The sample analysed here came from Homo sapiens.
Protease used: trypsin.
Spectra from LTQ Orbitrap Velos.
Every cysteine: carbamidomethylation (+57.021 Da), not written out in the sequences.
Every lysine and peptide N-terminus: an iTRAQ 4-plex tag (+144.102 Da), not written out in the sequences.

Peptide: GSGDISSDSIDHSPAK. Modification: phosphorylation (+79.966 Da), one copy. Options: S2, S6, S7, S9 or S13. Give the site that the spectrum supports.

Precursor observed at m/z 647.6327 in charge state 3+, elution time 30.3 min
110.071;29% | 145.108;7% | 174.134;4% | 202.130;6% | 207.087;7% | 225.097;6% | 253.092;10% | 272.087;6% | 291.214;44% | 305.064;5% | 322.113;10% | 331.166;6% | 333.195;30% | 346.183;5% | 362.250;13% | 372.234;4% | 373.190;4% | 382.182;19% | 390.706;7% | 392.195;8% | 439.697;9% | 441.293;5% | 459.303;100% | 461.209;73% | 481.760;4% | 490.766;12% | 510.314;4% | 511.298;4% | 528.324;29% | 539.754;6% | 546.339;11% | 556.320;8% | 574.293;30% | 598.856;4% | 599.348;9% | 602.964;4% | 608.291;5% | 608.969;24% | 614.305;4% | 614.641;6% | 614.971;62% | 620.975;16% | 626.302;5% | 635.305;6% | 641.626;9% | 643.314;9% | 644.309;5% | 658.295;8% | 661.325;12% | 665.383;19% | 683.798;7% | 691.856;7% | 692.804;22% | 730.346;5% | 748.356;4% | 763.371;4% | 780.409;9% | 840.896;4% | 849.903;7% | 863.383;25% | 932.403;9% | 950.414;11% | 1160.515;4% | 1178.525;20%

Modified at S13: GSGDISSDSIDHS(+79.97)PAK. With the modification on S13 there is a fit to y5²⁺ at 382.182, b9 at 950.414 and b11 at 1178.525; with it on S9 there is not. y5²⁺ at 382.182, b8 at 863.383 and b11 at 1178.525: consistent with S13, not with S7. A modification at S13 accounts for y5²⁺ at 382.182, b8 at 863.383 and b11 at 1178.525, whereas one at S6 does not.

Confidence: 99%
What each peak is:
m/z 291.214: y1
m/z 362.250: y2
m/z 459.303: y3
m/z 626.302: y4
m/z 382.182: y5²⁺
m/z 439.697: y6²⁺
m/z 539.754: y8²⁺
m/z 202.130: b1
m/z 346.183: b3
m/z 461.209: b4
m/z 574.293: b5
m/z 661.325: b6
m/z 748.356: b7
m/z 863.383: b8
m/z 950.414: b9
m/z 1178.525: b11
m/z 658.295: b12²⁺
m/z 441.293: y3-H2O
m/z 528.324: y4-H3PO4
m/z 608.291: y4-H2O
m/z 665.383: y5-H3PO4
m/z 333.195: y5-H3PO4²⁺
m/z 780.409: y6-H3PO4
m/z 390.706: y6-H3PO4²⁺
m/z 490.766: y8-H3PO4²⁺
m/z 635.305: y11-H3PO4²⁺
m/z 691.856: y12-H3PO4²⁺
m/z 643.314: b6-H2O
m/z 730.346: b7-H2O
m/z 932.403: b9-H2O
m/z 1160.515: b11-H2O
m/z 692.804: b13-H3PO4²⁺
m/z 174.134: a1
m/z 614.971: p-H3PO4³⁺
m/z 641.626: p-H2O³⁺
m/z 225.097: internal-DH-CO
m/z 253.092: internal-DH
m/z 305.064: internal-HS(+79.97)
m/z 110.071: H immonium
m/z 145.108: tag ion
m/z 644.309: b6-H2O isotope